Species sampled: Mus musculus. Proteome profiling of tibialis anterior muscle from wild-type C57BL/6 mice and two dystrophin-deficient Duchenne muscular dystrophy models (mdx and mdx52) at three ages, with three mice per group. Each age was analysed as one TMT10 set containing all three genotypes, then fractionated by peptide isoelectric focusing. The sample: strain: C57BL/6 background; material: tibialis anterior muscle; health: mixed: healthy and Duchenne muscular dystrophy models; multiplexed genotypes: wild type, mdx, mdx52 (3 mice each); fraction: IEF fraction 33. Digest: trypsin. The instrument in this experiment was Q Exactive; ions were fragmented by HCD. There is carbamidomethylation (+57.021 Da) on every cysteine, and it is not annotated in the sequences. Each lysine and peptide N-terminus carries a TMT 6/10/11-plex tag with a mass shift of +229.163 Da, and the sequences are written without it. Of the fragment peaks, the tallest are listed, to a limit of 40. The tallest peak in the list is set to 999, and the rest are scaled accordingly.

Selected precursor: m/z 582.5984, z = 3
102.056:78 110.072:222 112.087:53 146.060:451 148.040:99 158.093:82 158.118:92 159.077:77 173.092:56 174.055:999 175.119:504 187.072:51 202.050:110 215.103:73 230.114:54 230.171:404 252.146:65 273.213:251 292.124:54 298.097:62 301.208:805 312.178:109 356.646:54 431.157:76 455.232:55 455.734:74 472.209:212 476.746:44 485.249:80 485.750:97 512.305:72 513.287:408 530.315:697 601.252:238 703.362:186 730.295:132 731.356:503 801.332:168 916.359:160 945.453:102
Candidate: APDW[Dioxidation]VDAEECHR
Confidence: 90%
Elemental formula: C70[13C]4H109N20[15N]O26S | Theoretical neutral mass: 1744.7678 Da | Intensity explained: 62% | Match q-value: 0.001 | Protein: Hepatocyte growth factor-regulated tyrosine kinase substrate (Hgs, Q99LI8) | Protein positions: 157-168 | Organism: Mus musculus | Observed mass: 1744.773 Da | Residues whose order the peaks leave open: P2-D3
What each peak is: 102.056: immonium E; 110.072: immonium H; 112.087: immonium R-NH3; 158.093: y1-NH3; 159.077: internal DA-CO; 175.119: y1; 187.072: internal DA; 215.103: internal VD; 230.171: intact tag; 273.213: a1; 292.124: y4-H2O++; 298.097: internal CH; 301.208: b1; 312.178: y2; 356.646: y5-H2O++; 431.157: internal PDW[Dioxidation]; 472.209: y3; 513.287: b3; 601.252: y4; 703.362: a4; 730.295: y5; 731.356: b4; 801.332: y6; 916.359: y7; 945.453: b6